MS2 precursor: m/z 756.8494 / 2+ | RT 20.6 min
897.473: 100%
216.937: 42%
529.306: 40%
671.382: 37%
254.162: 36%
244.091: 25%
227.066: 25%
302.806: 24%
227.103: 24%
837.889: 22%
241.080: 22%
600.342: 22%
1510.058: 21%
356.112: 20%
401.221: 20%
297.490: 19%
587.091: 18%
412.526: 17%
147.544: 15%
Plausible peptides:
* QDEQDPEAAPERK (confidence 90%)
Mass error: -0.6 ppm; Share of listed intensity explained: 50%; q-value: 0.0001; Specificity: one end was not made by the enzyme; Residues whose order the peaks leave open: Q1-D2, E3-D5, P6-E7, P10-K13
Marked peaks:
b2-NH3	227.066
internal PE	227.103
b2	244.091
y4	529.306
y5	600.342
y6	671.382
y8	897.473

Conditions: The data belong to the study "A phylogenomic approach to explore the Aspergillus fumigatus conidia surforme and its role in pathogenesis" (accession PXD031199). Trypsin shaving of the conidial surface of four Aspergillus species (A. fumigatus, A. fischeri, A. oerlinghausenensis, A. lentulus) in resting and swollen (4 h germinated) conidia. The aim is to find surface proteins unique to A. fumigatus. Three biological replicates per species. Conditions of this sample: material: conidial surface peptides (trypsin shaving); medium: potato dextrose agar. The enzyme used for digestion was trypsin. Instrument for these spectra: Q Exactive HF.